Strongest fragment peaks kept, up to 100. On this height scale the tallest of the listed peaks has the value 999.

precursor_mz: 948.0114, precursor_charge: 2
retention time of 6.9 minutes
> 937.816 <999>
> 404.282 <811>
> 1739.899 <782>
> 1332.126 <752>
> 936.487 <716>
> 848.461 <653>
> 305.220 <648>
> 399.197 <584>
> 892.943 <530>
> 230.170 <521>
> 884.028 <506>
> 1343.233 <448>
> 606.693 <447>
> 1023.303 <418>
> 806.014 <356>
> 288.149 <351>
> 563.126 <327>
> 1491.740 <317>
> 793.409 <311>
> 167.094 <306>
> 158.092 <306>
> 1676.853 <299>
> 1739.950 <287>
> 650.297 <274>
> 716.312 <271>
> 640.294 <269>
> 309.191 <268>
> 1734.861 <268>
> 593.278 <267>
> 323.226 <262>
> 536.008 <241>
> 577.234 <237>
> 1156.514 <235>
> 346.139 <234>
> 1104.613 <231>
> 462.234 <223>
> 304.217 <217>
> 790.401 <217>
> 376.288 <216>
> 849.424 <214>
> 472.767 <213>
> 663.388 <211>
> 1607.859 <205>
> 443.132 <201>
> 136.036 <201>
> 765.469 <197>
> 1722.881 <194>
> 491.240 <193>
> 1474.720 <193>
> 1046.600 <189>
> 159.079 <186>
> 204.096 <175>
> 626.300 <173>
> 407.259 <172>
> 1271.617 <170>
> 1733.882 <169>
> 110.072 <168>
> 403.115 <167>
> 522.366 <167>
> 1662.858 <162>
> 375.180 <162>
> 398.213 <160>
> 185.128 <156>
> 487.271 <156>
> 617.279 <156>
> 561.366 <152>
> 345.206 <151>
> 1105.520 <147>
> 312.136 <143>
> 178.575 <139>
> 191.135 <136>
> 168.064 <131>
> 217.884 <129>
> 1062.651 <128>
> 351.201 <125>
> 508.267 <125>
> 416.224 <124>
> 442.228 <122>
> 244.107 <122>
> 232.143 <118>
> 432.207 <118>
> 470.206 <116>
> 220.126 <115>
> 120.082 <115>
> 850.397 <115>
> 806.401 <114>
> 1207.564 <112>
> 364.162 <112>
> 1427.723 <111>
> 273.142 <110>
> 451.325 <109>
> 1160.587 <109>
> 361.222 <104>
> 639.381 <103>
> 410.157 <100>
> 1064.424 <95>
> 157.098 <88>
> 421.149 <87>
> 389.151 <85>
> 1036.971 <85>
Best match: [+304.2071]-VGQC[+57.0215]VVVFSQAPSGR
P(correct): 90%
Molecular formula: C76[13C]7H136N22[15N]2O24S | Mass error: +1.4 ppm | Share of listed intensity explained: 18% | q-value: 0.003 | Protein: F-box only protein 42 (FBXO42, Q6P3S6) | Organism: Homo sapiens | Neutral mass: 1894.008 Da
Assigned peaks:
- 232.14: y2 +GR
- 416.22: y4 +PS
- 487.27: y5 +A
- 849.42: y8 +FSQ
- 1491.74: y14
- 404.28: b1 +[+304.2071]-V
- 848.46: b5
- 1046.60: b7 +VV
- 158.09: y1-NH3
- 398.21: y4-H2O
- 399.20: y4-NH3
- 1474.72: y14-NH3
- 376.29: a1
- 561.37: a3
- 120.08: immonium F

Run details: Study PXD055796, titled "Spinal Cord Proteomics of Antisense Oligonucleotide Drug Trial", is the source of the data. Sample origin: Homo sapiens. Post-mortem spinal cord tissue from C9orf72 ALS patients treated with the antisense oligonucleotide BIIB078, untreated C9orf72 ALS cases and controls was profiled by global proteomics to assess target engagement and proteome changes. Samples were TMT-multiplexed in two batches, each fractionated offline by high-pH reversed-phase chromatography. Sample details: run type: fraction series; material: spinal cord tissue; extract: high-pH reversed-phase peptide fraction; fraction: 06. Enzymatic digestion was performed using trypsin. Instrument and fragmentation method: Orbitrap Astral, HCD.